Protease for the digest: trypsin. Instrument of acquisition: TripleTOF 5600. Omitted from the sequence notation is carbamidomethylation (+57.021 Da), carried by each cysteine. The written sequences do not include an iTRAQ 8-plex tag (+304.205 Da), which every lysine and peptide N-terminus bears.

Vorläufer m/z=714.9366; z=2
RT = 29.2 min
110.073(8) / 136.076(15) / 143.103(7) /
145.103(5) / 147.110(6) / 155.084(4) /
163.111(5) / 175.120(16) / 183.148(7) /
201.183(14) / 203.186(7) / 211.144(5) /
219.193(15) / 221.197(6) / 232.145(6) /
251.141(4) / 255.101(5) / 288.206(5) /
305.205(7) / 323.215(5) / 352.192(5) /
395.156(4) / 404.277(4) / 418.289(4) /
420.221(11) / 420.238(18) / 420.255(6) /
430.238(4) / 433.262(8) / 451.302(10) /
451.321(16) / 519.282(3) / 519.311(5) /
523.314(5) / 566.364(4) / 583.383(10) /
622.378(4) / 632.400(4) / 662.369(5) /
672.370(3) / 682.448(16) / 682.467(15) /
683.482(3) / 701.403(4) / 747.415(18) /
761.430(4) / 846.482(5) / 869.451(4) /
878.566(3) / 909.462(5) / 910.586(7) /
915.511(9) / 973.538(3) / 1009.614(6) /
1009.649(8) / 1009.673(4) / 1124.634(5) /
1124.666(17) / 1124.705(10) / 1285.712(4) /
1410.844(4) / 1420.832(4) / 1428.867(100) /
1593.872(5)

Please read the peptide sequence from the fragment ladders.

Charge 2+ and m/z 714.9366 put the neutral mass of the precursor at 1427.859 Da.

Series: y; read from: C-terminus; start: water plus a proton (19.018):
y1 175.120: +156.102 = R
y(n) 583.383: +408.263 = an unresolved gap
y(n) 682.467: +99.084 = V
y(n) 910.586: +228.119 = a mass that would fit D + L/I, or E + V
y(n) 1009.649: +99.063 = V
Subtract the last y ion from the whole peptide (MH+): 419.22 = D with the terminal +304.21

The b ladder begins at 1.007 (a proton) and is read from the N-terminus:
b1 420.238: +419.231 = D with the terminal +304.21
b2 519.311: +99.073 = V
b3 632.400: +113.089 = L/I
b4 747.415: +115.015 = D
b5 846.482: +99.067 = V

Together the steps give DVLDV[408.263 Da]R, with each open stretch written as its mass. L is written for L/I.

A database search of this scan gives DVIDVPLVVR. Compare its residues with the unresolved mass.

PLVV weighs 408.274, for the gap of 408.263.
The peptide's calculated mass is 1427.865 Da.

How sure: 99%
Peak assignments:
- y1, 175.120
- y5, 583.383
- y6, 682.467
- y8, 910.586
- y9, 1009.649
- b1, 420.238
- b2, 519.311
- b3, 632.400
- b4, 747.415
- b5, 846.482
- y5-NH3, 566.364